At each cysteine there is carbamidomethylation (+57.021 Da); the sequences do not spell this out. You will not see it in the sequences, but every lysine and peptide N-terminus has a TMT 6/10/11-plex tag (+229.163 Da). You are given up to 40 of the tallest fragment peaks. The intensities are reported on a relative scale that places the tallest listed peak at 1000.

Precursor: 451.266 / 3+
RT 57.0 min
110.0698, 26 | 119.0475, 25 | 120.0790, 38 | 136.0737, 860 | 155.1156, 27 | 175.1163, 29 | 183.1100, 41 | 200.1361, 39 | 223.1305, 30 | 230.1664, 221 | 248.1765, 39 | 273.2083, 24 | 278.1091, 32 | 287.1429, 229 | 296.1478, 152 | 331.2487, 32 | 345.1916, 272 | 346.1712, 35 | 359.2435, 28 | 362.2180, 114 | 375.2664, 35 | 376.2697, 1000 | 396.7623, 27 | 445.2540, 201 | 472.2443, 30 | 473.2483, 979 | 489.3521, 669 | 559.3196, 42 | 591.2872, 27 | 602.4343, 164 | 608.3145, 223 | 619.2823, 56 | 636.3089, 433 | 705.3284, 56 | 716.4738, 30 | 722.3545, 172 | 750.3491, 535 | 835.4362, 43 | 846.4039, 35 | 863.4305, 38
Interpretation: DQYNLLK
Confidence: 0.99
Modified residues: only the fixed ones; Formula: C56[13C]8H104N12[15N]2O17; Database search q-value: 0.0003; Protein: General vesicular transport factor p115 (Uso1, Q9Z1Z0); Protein positions: 699-705; Residues the ladder does not order: none
Fragment assignments:
110.0698, 26 ? | 119.0475, 25 ? | 120.0790, 38 ? | 136.0737, 860 imm. Y | 155.1156, 27 ? | 175.1163, 29 ? | 183.1100, 41 ? | 200.1361, 39 ? | 223.1305, 30 ? | 230.1664, 221 whole tag | 248.1765, 39 ? | 273.2083, 24 ? | 278.1091, 32 int. YN | 287.1429, 229 ? | 296.1478, 152 ? | 331.2487, 32 ? | 345.1916, 272 b1 | 346.1712, 35 ? | 359.2435, 28 y1-NH3 | 362.2180, 114 ? | 375.2664, 35 ? | 376.2697, 1000 y1 | 396.7623, 27 ? | 445.2540, 201 a2 | 472.2443, 30 ? | 473.2483, 979 b2 | 489.3521, 669 y2 | 559.3196, 42 ? | 591.2872, 27 ? | 602.4343, 164 y3 | 608.3145, 223 a3 | 619.2823, 56 b3-NH3 | 636.3089, 433 b3 | 705.3284, 56 ? | 716.4738, 30 y4 | 722.3545, 172 a4 | 750.3491, 535 b4 | 835.4362, 43 a5 | 846.4039, 35 b5-NH3 | 863.4305, 38 b5

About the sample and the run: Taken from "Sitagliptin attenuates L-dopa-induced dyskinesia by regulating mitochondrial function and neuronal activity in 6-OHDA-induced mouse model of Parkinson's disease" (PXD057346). Sample organism: Mus musculus. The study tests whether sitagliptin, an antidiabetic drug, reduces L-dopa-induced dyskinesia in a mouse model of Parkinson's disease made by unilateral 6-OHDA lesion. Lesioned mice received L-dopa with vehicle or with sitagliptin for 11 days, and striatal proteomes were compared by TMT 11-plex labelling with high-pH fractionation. The sample: run type: fraction series; material: striatum; mixed conditions: vehicle + L-dopa and sitagliptin + L-dopa; fraction: fraction 01. The protein sample was treated with trypsin for digestion. Spectra were recorded on Orbitrap Exploris 240 using HCD fragmentation.